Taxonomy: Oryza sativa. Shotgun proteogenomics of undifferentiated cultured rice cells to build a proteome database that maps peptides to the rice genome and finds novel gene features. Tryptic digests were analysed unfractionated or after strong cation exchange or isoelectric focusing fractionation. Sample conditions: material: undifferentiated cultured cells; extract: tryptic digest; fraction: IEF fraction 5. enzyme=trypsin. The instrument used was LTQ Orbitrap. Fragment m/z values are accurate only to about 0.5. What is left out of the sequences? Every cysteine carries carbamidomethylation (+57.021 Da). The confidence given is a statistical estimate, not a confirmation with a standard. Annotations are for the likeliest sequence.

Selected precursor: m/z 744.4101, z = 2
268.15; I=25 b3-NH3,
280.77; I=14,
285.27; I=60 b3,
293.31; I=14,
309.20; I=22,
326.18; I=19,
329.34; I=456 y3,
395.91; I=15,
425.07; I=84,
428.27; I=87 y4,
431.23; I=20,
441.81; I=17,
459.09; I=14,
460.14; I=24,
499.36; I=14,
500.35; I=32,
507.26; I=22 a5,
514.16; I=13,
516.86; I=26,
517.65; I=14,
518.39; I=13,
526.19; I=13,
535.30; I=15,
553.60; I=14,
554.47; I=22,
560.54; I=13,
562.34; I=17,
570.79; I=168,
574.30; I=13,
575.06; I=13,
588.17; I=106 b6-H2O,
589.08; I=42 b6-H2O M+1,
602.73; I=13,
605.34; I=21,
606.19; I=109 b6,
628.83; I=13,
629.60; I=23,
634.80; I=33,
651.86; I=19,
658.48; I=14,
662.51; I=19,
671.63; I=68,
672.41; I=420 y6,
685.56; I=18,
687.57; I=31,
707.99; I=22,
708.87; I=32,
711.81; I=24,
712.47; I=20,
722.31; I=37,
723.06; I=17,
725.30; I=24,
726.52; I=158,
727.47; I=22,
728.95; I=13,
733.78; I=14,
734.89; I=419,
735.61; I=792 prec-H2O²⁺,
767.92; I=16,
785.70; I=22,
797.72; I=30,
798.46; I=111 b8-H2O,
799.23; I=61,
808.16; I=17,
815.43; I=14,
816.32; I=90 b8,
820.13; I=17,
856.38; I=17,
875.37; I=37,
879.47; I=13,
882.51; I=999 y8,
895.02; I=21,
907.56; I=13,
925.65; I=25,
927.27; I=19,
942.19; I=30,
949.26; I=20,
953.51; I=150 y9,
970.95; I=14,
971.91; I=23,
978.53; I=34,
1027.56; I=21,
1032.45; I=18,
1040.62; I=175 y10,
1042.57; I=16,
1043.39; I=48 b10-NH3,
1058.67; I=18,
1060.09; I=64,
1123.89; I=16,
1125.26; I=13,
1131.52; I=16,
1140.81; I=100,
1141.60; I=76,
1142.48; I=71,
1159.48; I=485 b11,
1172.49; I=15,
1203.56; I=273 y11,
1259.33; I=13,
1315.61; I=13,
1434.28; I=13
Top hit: QGVYSAPLPFVPGR (very strong, 99%)
Monoisotopic mass: 1486.7932 Da | Mass error: +8.3 ppm | Bond coverage: 7 of 13 | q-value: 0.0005 | Observed mass: 1486.806 Da | Stretches of unproven order: Q1-V3, P7-L8, P9-F10, P12-R14